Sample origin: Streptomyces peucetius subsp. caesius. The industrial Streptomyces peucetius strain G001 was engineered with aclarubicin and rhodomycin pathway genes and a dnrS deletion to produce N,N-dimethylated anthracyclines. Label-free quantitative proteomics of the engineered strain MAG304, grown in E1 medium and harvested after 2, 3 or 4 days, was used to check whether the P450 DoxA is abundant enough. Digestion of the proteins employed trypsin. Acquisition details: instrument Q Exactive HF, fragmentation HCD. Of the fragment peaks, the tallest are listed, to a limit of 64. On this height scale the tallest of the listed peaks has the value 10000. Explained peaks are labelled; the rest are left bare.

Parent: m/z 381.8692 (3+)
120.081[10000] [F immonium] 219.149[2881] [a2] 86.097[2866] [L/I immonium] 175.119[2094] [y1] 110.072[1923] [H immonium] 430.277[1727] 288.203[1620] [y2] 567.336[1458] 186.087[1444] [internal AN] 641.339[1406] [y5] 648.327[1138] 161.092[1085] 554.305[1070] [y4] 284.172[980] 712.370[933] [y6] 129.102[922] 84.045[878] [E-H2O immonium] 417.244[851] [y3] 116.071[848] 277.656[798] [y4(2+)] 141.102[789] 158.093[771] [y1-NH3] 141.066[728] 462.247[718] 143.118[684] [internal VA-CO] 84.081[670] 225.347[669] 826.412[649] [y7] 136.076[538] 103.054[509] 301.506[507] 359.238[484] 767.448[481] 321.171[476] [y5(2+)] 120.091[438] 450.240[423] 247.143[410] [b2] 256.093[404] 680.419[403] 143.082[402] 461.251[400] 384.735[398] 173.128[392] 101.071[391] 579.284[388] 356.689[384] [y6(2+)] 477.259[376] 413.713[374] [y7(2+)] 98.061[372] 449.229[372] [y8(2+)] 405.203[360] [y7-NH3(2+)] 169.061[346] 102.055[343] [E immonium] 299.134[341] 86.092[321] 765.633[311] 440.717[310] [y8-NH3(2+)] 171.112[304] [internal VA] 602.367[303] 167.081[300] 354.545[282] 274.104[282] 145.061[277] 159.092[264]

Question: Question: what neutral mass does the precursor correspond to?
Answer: Computed: 1142.586 Da. Method: (m/z − 1.00728) × 3.

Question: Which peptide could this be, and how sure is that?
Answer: FVANASHELR
Estimated probability: 0.99

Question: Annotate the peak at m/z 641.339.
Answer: The peak at m/z 641.339 is assigned to y5, which represents the last 5 residues (SHELR), charge 1+.

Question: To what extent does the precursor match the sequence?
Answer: By calculation the m/z is 381.8684, which means an error of +2.2 ppm.

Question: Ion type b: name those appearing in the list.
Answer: b2.